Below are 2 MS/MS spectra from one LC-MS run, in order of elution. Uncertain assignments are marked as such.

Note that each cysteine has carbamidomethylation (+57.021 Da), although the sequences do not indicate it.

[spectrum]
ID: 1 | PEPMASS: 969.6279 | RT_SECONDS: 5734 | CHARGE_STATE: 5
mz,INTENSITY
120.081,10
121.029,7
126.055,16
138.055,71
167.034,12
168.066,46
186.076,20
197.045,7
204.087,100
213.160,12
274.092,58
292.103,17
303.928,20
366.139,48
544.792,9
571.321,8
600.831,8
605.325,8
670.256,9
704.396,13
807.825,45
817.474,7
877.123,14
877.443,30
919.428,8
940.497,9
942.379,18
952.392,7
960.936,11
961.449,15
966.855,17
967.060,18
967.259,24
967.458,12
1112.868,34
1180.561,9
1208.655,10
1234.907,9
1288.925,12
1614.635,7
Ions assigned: none made
Candidate sequences: not identified
Measured neutral mass: 4843.103 Da

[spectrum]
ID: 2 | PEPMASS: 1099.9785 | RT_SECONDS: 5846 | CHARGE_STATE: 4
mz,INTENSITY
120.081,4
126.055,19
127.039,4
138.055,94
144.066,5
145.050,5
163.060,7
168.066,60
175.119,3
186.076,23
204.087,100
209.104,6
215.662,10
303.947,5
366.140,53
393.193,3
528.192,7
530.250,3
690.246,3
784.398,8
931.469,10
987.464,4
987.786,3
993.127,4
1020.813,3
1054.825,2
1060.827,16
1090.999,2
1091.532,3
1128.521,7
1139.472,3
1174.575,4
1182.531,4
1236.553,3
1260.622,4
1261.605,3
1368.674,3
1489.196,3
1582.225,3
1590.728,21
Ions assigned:
mz,ion
175.119,y1 +R
393.193,y3 +SM
530.250,y4 +H
209.104,b2 +HA
784.398,b7
931.469,b8 +F
1260.622,b11 +LTD
138.055,HexNAc fragment
144.066,HexNAc fragment
168.066,HexNAc-2H2O
186.076,HexNAc-H2O
204.087,HexNAc
366.140,HexHexNAc
528.192,Hex2HexNAc
1060.827,Y1(3+)
1128.521,Y2(3+)
1182.531,Y3(3+)
1236.553,Y4(3+)
1489.196,Y0(2+)
1590.728,Y1(2+)
120.081,imm(F)
Candidate sequences:
#1 HAELSFVFLTDGVTGN(+1419.50)DSLEESVHSMR [90%]
Matched intensity: 83%
Protein: Collagen alpha-2(VI) chain (Col6a2, Q02788)
Measured neutral mass: 4395.885 Da

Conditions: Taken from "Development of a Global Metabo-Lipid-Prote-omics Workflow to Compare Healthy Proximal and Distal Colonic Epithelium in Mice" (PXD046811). Sample source (organism): Mus musculus. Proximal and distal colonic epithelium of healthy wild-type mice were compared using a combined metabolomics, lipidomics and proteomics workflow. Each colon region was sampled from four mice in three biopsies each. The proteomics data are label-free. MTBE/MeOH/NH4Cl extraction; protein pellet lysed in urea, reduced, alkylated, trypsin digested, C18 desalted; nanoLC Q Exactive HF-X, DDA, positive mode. Experimental condition: genotype: wild type; health: healthy. Enzymatic digestion was performed using trypsin. Note that the data were acquired on Q Exactive HF-X with HCD fragmentation.